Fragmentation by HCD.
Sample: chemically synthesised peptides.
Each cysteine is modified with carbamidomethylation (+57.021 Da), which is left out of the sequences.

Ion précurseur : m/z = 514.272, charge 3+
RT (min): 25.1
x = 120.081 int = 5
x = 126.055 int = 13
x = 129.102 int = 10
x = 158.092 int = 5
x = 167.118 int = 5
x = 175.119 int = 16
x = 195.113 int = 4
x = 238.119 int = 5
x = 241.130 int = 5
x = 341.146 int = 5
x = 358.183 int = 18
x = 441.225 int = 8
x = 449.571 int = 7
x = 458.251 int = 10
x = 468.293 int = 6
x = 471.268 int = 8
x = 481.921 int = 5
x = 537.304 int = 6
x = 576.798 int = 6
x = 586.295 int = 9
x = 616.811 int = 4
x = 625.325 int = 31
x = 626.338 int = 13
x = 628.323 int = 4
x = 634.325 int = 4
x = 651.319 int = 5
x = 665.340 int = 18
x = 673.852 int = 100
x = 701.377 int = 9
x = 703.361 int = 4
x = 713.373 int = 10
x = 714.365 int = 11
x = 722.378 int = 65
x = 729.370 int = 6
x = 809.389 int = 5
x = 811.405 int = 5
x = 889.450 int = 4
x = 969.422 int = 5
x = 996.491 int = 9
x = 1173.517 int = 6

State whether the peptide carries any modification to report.
No, there is none to report.

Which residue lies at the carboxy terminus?
Arginine, i.e. R.

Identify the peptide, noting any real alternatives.
1. PPPPRGPESPAPWR, very strong

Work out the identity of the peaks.
158.092  y1-NH3
167.118  a2
175.119  y1
195.113  b2
441.225  y3-NH3
449.571  y12+++
458.251  y3
481.921  y13+++
576.798  y10++
616.811  y11-NH3++
625.325  y11++
626.338  y5
665.340  y12-NH3++
673.852  y12++
713.373  y6
722.378  y13++
811.405  b8-NH3
996.491  y9